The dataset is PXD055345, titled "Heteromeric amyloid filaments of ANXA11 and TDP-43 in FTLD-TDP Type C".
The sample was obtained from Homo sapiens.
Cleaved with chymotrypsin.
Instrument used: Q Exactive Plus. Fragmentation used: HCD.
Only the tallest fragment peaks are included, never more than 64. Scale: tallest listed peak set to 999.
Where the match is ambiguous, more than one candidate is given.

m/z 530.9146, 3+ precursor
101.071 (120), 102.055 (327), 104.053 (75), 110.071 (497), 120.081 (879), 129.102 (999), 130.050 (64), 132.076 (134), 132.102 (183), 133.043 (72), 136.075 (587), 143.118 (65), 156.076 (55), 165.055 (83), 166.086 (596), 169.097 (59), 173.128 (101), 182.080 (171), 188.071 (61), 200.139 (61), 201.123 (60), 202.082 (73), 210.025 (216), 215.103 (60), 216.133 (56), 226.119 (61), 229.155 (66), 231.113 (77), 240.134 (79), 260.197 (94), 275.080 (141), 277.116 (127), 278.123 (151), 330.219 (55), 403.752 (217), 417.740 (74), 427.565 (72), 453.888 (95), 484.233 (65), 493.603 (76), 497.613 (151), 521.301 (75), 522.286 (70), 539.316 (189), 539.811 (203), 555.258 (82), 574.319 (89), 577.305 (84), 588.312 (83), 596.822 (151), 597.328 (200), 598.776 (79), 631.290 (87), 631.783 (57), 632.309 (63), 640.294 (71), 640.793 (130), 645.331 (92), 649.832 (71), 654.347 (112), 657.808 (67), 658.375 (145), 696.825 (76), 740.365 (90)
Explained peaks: 166.086 [y1+ +F], 275.080 [b2+ +NC[+57.0215]], 555.258 [b9++], 598.776 [b10++ +S], 277.116 [y2-NH3+], 649.832 [y11-H2O++], 640.294 [b11-H2O++], 640.793 [b11-NH3++], 101.071 [immonium Q], 110.071 [immonium H], 120.081 [immonium F], 133.043 [immonium C(cam)]
Proposed sequence: NC[+57.0215]IKNDLNHSTQF (60%)